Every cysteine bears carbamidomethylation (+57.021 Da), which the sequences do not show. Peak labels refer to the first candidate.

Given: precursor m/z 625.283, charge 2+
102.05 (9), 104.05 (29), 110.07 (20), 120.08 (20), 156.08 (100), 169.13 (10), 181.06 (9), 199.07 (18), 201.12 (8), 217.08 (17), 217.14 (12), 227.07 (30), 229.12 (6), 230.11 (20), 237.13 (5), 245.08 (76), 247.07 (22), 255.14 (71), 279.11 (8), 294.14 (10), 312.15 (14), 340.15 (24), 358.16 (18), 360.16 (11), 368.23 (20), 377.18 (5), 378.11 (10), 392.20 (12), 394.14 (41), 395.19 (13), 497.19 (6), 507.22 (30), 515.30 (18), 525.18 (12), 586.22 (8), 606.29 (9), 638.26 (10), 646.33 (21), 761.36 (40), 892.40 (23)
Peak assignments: 102.05 (a1), 104.05 (Imm-M), 110.07 (Imm-H), 120.08 (Imm-F), 156.08 (y1), 201.12 (int DL-CO), 217.08 (a2), 227.07 (b2-H2O), 229.12 (int DL), 237.13 (y2-H2O), 245.08 (b2), 247.07 (int MD), 255.14 (y2), 279.11 (int MF), 340.15 (b3-H2O), 358.16 (b3), 360.16 (int DLM), 368.23 (y3), 378.11 (int MDM), 392.20 (int MFI), 394.14 (int DMF), 507.22 (int DMFI), 515.30 (y4), 525.18 (int MDMF), 586.22 (b5-H2O), 646.33 (y5), 761.36 (y6), 892.40 (y7)
Sequences that fit:
  EDLMDMFIVH (0.99)
Mods: none
Calculated mass: 1248.5519 Da
Share of listed intensity explained: 84%
Backbone bonds with an ion: 8 of 9
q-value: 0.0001
Specificity: one end was not made by the enzyme
Order not fixed by the main ion series: E1-D2

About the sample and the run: Organism: Actinia fragacea. Recorded for this sample: extract: SDT buffer protein extract, trypsin digest. Digested with trypsin. Precursors were fragmented using HCD; instrument: Q Exactive HF.